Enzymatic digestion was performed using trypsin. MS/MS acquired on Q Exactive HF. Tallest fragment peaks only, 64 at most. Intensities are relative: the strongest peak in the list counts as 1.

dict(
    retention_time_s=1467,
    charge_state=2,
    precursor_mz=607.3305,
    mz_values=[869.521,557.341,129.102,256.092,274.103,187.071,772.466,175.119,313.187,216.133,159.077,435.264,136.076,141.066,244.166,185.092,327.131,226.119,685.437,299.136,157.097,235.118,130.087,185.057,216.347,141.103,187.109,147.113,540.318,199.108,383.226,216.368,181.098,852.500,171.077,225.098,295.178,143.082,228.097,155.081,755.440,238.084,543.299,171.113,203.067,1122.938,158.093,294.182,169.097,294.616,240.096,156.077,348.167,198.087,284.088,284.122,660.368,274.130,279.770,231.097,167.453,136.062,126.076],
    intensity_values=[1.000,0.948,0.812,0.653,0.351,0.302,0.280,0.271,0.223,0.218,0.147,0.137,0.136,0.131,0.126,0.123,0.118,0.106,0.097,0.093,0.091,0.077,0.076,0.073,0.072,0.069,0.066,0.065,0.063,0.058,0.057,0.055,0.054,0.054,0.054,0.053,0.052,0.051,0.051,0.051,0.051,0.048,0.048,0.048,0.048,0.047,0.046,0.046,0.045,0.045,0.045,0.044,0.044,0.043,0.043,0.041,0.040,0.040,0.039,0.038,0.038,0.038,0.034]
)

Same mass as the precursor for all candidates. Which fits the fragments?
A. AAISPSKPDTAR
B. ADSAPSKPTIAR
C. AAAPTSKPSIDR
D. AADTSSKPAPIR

B

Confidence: very high
What each peak is: 141.103 = AP-CO internal | 157.097 = PS-CO internal | 158.093 = y1-NH3 | 159.077 = a2 | 169.097 = AP internal | 171.113 = PT-CO internal | 175.119 = y1 | 181.098 = PT-H2O internal | 185.057 = DS-H2O internal | 185.092 = PS internal | 187.071 = b2 | 199.108 = PT internal | 203.067 = DS internal | 216.133 = SK internal | 256.092 = b3-H2O | 274.103 = b3 | 295.178 = PSK-H2O internal | 313.187 = PSK internal | 327.131 = b4-H2O | 383.226 = PTIA internal | 435.264 = y8²⁺ | 540.318 = y5-NH3 | 557.341 = y5 | 685.437 = y6 | 755.440 = y7-NH3 | 772.466 = y7 | 852.500 = y8-NH3 | 869.521 = y8